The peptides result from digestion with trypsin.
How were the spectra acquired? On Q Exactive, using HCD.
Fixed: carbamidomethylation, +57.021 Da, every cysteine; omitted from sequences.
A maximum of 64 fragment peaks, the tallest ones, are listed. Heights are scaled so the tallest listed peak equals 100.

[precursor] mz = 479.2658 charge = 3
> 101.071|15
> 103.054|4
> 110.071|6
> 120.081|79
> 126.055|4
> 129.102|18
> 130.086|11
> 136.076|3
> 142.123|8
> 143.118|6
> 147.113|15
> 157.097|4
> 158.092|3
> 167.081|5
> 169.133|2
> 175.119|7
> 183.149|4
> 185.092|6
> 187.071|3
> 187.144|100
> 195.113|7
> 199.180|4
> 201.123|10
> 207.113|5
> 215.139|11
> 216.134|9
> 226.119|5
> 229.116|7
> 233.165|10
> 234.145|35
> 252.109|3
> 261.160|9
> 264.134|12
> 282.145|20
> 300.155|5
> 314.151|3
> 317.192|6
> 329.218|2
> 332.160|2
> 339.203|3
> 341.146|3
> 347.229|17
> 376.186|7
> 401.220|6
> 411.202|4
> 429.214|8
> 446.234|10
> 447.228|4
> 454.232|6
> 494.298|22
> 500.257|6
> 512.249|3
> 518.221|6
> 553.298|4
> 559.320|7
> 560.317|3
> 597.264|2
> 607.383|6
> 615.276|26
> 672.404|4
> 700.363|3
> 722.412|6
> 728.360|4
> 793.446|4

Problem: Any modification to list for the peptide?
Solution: No, none to report.

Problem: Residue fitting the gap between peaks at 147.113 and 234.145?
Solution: The gap equals 87.032 and corresponds to serine (S), which has a residue mass of 87.032.

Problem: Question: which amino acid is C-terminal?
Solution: K = lysine.

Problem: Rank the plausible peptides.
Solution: TIPPSFADIFLSK [very high]

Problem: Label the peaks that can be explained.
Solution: [(120.081, "immonium F"), (129.102, "y1-H2O"), (130.086, "y1-NH3"), (147.113, "y1"), (157.097, "int(PS-CO)"), (167.081, "int(PS-H2O)"), (185.092, "int(PS)"), (187.071, "int(AD)"), (187.144, "a2"), (195.113, "int(PP)"), (201.123, "int(LS)"), (215.139, "b2"), (216.134, "y2-H2O"), (229.116, "int(DI)"), (233.165, "int(IF-CO)"), (234.145, "y2"), (261.160, "int(IF)"), (264.134, "int(PPS-H2O)"), (282.145, "int(PPS)"), (300.155, "int(ADI)"), (314.151, "int(PSF-H2O)"), (329.218, "y3-H2O"), (332.160, "int(PSF)"), (347.229, "y3"), (376.186, "int(DIF)"), (429.214, "int(PPSF)"), (447.228, "int(FADI)"), (494.298, "y4"), (518.221, "int(PSFAD)"), (607.383, "y5"), (615.276, "int(PPSFAD)"), (722.412, "y6"), (793.446, "y7")]

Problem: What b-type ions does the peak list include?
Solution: b2.